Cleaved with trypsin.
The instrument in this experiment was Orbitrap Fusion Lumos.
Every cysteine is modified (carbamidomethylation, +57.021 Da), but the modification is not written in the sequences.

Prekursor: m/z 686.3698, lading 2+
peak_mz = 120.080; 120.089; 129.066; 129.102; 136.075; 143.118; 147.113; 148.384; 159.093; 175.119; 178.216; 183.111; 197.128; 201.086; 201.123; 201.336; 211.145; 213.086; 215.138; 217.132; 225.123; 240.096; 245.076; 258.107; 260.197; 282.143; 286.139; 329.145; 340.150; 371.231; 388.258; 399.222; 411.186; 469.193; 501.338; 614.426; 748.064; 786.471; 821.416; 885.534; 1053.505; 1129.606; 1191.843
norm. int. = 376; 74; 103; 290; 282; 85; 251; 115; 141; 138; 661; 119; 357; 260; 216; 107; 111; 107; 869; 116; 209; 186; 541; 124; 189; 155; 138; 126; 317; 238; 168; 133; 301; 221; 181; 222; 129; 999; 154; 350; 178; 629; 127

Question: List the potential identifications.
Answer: {"EIDEVGDLLQLK": "99%"}

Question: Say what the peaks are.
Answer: y1-H2O 129.102; y1 147.113; a2 215.138; b2-H2O 225.123; DE internal 245.076; y2 260.197; EVG internal 286.139; b3-H2O 340.150; y3-NH3 371.231; y3 388.258; GDLL internal 399.222; b4-H2O 469.193; y4 501.338; y5 614.426; y7 786.471; y8 885.534; y10 1129.606

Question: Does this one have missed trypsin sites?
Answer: There are none.

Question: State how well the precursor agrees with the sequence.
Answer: The deviation from the calculated m/z of 686.3719 is -3.1 ppm.